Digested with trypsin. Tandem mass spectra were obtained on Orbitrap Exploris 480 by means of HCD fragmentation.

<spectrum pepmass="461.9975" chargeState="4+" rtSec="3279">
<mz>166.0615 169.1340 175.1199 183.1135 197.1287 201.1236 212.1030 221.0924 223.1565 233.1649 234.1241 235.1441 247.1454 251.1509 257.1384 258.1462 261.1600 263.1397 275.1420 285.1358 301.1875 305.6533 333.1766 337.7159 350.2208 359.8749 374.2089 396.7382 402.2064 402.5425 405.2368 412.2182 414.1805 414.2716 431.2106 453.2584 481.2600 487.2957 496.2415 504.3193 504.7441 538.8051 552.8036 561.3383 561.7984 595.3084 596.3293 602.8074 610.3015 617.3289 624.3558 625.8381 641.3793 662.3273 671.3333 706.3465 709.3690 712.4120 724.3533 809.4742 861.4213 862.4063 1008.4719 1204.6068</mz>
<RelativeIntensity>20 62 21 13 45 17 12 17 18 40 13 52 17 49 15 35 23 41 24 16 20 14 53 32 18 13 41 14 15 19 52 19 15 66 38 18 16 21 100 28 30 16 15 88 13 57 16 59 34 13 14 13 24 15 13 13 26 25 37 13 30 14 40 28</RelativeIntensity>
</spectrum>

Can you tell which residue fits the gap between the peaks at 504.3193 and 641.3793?
The gap equals 137.0600 and corresponds to histidine (H), which has a residue mass of 137.0589.

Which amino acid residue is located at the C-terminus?
K = lysine.

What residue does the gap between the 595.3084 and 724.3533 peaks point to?
Gap of 129.0449 observed, consistent with residue mass 129.0426 for glutamate (E).

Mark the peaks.
169.1340 int PV-CO, 197.1287 int PV, 221.0924 int YG, 223.1565 int LH-CO, 235.1441 int YV-CO, 247.1454 int VF, 251.1509 int LH, 257.1384 int FH-CO, 258.1462 y2-H2O, 263.1397 int YV, 275.1420 b2-NH3, 285.1358 int FH, 333.1766 y3, 350.2208 int VLH, 374.2089 b3-NH3, 402.2064 y10+++, 402.5425 y10+++ M+1, 414.1805 int FHE, 431.2106 y7++, 481.2600 int HPVF, 487.2957 b4-NH3, 496.2415 y4, 504.3193 b4, 504.7441 y8++, 552.8036 b9-NH3++, 595.3084 y5, 602.8074 y10++, 610.3015 int PVFHE, 617.3289 b10-NH3++, 624.3558 b5-NH3, 625.8381 b10++, 641.3793 b5, 662.3273 y11-H2O++, 671.3333 y11++, 706.3465 y6-H2O, 709.3690 int PVFHEV, 724.3533 y6, 861.4213 y7, 1008.4719 y8, 1204.6068 y10

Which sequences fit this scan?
{"KYVLHPVFHEVYGEK": "confident, 99%"}

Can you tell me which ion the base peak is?
Peak m/z 496.2415 -> y4: the last 4 residues (YGEK), charge 1+.

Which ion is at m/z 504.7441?
Peak m/z 504.7441 -> y8++: the last 8 residues (FHEVYGEK), charge 2+.

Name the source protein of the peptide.
Transferrin (692564, O97158), residues 436 to 450.